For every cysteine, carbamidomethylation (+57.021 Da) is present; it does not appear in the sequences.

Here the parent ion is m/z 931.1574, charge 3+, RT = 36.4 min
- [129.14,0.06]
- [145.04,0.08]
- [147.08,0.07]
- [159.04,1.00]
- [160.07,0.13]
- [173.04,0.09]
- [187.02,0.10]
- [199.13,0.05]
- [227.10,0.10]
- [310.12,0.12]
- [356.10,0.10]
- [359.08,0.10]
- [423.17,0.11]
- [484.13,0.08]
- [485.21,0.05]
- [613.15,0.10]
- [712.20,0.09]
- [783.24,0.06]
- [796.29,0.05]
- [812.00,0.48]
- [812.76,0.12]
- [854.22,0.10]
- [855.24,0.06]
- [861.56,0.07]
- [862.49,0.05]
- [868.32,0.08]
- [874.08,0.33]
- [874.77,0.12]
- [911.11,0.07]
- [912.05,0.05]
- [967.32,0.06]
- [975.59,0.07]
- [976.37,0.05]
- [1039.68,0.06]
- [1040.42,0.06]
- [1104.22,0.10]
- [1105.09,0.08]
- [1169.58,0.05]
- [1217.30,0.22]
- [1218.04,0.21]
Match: TAWPEEQEVAAIVDNDKVFLILYK (confidence 90%)
PTMs: none; Elemental formula: C130H199N29O39; Matched intensity: 60%; Bonds covered: 10 of 23; Source protein: Eukaryotic translation initiation factor 3 subunit L (eIF3l, Q9VTU4); Position in protein: 80-103; Species: Drosophila melanogaster; Measured neutral mass: 2790.450 Da
Peaks accounted for: y1 147.08 | y2 310.12 | y3 423.17 | y15++ 861.56 | y16++ 911.11 | y17++ 975.59 | y18++ 1039.68 | y19++ 1104.22 | y21++ 1217.30 | y21+++ 812.00 | y22+++ 874.08 | b2 173.04 | b3 359.08 | y1-H2O 129.14 | a2 145.04 | imm(W) 159.04

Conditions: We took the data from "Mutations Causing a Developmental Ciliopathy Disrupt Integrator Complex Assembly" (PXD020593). Species listed for the study: Drosophila melanogaster and Homo sapiens. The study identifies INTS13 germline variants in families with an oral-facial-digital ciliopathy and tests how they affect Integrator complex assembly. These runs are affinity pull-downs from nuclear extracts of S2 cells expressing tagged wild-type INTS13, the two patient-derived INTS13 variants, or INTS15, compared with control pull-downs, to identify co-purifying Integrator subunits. The sample: strain: S2. Proteins were proteolysed with trypsin. Recorded on Orbitrap Fusion. Fragment m/z values are accurate only to about 0.5.